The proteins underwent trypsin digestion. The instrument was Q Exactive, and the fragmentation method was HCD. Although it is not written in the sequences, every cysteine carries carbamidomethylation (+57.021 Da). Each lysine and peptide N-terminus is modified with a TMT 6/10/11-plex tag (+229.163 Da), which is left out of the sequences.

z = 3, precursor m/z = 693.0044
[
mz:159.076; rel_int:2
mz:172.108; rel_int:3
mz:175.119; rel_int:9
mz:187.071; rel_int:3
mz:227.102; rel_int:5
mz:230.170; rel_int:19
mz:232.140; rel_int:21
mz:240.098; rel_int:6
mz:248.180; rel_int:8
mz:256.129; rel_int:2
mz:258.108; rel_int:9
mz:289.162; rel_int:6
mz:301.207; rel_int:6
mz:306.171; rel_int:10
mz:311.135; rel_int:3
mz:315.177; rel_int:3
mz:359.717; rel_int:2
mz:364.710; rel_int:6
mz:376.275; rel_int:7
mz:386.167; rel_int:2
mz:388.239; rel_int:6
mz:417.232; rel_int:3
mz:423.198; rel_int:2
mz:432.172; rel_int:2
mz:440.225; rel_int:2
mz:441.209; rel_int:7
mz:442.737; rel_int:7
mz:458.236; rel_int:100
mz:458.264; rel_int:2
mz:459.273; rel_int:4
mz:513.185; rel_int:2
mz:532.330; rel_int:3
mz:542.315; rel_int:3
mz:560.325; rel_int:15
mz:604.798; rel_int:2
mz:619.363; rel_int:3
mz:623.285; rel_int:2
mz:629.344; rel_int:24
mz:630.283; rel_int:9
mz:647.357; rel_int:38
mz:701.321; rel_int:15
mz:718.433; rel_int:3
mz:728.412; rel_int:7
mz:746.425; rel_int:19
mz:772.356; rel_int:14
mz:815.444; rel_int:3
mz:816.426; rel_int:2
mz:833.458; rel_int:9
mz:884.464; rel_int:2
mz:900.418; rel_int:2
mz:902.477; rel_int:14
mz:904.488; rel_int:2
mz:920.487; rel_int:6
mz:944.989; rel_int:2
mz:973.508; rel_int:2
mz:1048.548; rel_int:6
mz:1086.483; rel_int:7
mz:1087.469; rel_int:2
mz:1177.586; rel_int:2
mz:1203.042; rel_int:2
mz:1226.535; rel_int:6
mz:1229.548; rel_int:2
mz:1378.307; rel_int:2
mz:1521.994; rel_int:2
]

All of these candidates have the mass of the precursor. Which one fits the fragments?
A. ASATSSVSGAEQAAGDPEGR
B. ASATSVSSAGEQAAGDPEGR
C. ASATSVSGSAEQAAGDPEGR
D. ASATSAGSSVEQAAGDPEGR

Choose B, ASATSVSSAGEQAAGDPEGR. b and y ions with a match: 16 for A, 18 for B, 16 for C and 14 for D.

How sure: secure
Identified fragments:
159.076  int. SA
175.119  y1
187.071  int. GE
227.102  int. PE
230.170  cleaved tag
232.140  y2
240.098  int. EQ-18
258.108  int. EQ
301.207  b1
386.167  int. AGEQ
388.239  b2
440.225  y4-18
441.209  y4-17
458.236  y4
459.273  b3
532.330  a4
542.315  b4-18
560.325  b4
619.363  a5
629.344  b5-18
630.283  y6
647.357  b5
701.321  y7
718.433  a6
728.412  b6-18
746.425  b6
772.356  y8
815.444  b7-18
833.458  b7
900.418  y9
902.477  b8-18
920.487  b8
973.508  b9-18
1048.548  b10
1086.483  y11
1177.586  b11
1226.535  y13-18